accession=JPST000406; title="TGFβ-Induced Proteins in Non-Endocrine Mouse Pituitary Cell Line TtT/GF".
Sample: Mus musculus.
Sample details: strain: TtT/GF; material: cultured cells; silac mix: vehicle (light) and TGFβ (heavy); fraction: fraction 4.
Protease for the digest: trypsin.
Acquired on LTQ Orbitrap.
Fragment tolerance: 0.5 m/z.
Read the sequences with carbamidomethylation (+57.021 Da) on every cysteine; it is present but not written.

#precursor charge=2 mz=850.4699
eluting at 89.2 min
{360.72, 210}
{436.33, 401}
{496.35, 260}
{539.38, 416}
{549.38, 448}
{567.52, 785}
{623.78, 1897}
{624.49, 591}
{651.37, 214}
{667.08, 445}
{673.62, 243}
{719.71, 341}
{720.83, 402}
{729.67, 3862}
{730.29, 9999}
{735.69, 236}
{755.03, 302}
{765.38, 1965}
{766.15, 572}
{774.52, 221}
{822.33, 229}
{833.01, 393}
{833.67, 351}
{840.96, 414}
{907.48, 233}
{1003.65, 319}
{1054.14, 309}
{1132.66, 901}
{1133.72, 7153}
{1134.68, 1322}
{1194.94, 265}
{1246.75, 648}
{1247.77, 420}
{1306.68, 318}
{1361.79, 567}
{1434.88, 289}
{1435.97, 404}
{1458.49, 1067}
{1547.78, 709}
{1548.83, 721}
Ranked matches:
#1 GLAPDLPEDLYHLIK[Label:13C(6)] - very high
Modified residues: a heavy SILAC label on K15 | Formula: C73[13C]6H124N18O23 | Cleavages seen: 7 of 14 | From protein: Small ribosomal subunit protein uS15 (Rps13, P62301) | Organism: Mus musculus | Measured neutral mass: 1698.925 Da
Identified fragments:
907.48	y7
1133.72	y9 +PE
1246.75	y10 +L
623.78	y10²⁺
1361.79	y11 +D
1458.49	y12 +P
730.29	y12²⁺
1434.88	b13
1547.78	b14 +I
436.33	b5-H2O
549.38	b6-H2O
1003.65	b10-H2O
539.38	a6
765.38	y13²⁺ or a8
1134.68	y9+i
1247.77	y10+i
1548.83	b14+i